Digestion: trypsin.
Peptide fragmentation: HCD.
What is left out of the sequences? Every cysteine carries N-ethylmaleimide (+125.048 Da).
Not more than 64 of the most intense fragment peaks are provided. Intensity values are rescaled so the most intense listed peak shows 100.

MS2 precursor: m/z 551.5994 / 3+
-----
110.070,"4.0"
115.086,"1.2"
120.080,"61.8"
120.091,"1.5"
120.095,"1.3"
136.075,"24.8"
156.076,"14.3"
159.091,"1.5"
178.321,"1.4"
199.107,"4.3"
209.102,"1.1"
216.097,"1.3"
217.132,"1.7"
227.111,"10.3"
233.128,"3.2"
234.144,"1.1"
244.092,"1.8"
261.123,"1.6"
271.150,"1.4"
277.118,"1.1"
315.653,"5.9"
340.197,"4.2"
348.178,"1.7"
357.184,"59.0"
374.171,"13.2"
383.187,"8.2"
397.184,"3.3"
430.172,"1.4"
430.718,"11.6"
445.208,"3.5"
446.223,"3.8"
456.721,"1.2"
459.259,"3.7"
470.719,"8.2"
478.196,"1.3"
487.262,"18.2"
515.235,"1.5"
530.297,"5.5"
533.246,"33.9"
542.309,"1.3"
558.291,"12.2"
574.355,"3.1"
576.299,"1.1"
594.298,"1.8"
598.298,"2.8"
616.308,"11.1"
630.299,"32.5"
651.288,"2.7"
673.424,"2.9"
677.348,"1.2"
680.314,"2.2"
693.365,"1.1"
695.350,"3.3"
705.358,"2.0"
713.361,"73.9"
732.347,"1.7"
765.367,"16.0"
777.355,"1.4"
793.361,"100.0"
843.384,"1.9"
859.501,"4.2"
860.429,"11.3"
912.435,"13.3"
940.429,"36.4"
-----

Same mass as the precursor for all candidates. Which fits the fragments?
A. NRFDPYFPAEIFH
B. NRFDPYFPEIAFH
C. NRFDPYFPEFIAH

Chosen: C (NRFDPYFPEFIAH).

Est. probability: 0.99
Assignments: y1 156.076; y2 227.111; y3 340.197; y4 487.262; y5 616.308; y6 713.361; y6^2+ 357.184; y7 860.429; y7^2+ 430.718; b2 271.150; b4 533.246; b5 630.299; b5^2+ 315.653; b6 793.361; b6^2+ 397.184; b7 940.429; b7^2+ 470.719; y2-H2O 209.102; y5-H2O 598.298; y6-H2O 695.350; y6-H2O^2+ 348.178; b4-H2O 515.235; a6 765.367; a7 912.435; int. PY-CO 233.128; int. PY 261.123; int. EF 277.118; int. FPE 374.171; int. PEFIA 558.291; H immonium 110.070; F immonium 120.080; Y immonium 136.075